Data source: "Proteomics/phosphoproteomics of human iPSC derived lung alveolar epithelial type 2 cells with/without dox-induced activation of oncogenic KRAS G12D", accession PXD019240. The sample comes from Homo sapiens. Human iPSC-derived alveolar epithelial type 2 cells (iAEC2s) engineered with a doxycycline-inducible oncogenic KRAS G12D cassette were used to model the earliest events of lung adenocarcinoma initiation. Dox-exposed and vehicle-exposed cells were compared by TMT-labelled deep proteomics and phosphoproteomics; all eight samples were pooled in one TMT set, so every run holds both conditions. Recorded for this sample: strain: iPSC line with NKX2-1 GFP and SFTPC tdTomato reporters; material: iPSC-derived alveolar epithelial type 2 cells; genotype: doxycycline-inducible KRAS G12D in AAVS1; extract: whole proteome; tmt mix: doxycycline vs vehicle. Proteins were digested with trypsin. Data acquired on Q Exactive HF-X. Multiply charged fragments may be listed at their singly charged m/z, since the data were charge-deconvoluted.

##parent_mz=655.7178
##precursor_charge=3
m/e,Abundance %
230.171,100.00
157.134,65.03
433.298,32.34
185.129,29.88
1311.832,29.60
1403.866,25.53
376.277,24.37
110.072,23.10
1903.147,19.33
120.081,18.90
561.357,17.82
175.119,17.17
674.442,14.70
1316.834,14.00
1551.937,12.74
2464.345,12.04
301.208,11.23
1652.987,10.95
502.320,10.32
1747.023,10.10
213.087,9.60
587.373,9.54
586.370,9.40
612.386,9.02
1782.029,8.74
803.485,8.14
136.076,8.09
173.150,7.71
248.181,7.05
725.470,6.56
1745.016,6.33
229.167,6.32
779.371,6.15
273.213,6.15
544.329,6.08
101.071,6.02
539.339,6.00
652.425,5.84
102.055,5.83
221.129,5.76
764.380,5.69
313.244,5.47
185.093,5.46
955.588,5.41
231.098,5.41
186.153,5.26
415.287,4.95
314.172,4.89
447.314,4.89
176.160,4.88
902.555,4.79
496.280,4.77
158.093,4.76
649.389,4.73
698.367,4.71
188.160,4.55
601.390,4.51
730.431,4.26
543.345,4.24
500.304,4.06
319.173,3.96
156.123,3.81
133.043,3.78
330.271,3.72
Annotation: 376.277 y1 +K(tmt) | 433.298 y2 +G | 561.357 y3 +Q | 674.442 y4 +L | 803.485 y5 +E | 902.555 y6 +V | 1316.834 y8 +GK(tmt) | 1403.866 y9 +S | 185.129 b2 +AI | 314.172 b3 +E | 415.287 y2-H2O | 543.345 y3-H2O | 544.329 y3-NH3 | 157.134 a2 | 502.320 internal-SGK(tmt) | 601.390 internal-SGK(tmt)V | 649.389 internal-FSGK(tmt) | 101.071 immonium Q | 102.055 immonium E | 120.081 immonium F | 230.171 whole tag
Proposed sequence: AIETFSGK(tmt)VELQGK(tmt), 99%
Mods: a TMT 6/10/11-plex tag on K8 and a TMT 6/10/11-plex tag on K14
Formula: C83[13C]8H151N19[15N]2O26
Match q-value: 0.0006
Organism: Homo sapiens
Measured neutral mass: 1964.132 Da
Residues the ladder does not order: A1-I2, T4-F5, G7-K8